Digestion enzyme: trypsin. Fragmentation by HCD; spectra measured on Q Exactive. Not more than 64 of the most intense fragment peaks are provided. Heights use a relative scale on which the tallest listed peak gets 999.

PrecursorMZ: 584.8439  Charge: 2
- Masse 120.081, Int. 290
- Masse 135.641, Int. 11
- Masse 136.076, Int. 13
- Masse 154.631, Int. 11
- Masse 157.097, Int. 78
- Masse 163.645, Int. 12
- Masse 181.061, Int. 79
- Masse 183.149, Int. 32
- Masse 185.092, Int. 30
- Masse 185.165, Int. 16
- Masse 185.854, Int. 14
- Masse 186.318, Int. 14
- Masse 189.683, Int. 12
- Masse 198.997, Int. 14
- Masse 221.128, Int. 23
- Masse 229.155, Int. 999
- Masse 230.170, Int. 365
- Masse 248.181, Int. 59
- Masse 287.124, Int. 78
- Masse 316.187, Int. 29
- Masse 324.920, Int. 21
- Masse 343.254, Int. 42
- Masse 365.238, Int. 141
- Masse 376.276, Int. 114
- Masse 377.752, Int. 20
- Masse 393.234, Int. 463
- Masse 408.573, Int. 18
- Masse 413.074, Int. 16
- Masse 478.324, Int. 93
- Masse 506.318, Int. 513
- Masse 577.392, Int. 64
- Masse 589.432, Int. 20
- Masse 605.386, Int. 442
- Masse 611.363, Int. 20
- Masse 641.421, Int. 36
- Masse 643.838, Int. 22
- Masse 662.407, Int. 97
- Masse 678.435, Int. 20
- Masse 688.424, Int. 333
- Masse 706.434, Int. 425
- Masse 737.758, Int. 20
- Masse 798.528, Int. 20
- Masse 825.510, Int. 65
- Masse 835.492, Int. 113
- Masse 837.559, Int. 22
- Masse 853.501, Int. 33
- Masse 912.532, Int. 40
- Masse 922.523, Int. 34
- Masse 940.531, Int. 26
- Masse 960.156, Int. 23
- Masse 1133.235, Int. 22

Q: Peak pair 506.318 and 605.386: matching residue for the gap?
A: Spacing 99.068 -> valine (V), residue mass 99.068.

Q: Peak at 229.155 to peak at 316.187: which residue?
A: Between the peaks lies a gap of 87.032, matching serine (S), for which the residue mass is 87.032.

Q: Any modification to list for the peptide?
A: Yes, record a TMT 6/10/11-plex tag on the N-terminus.

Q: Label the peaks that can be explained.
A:
y2	229.155
b2	506.318
b1	393.234
b3	605.386
b4	706.434
tag ion	230.170
b4-H2O	688.424
Imm-F	120.081
a1	365.238
b5-H2O	835.492
a2	478.324
SP-CO internal	157.097
a5	825.510
a3	577.392
b6-H2O	922.523
b5	853.501
SP internal	185.092
y3	316.187
b6	940.531
a4	678.435
Imm-Y	136.076

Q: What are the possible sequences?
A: {"[TMT6plex]-YLVTFSPL": 0.98}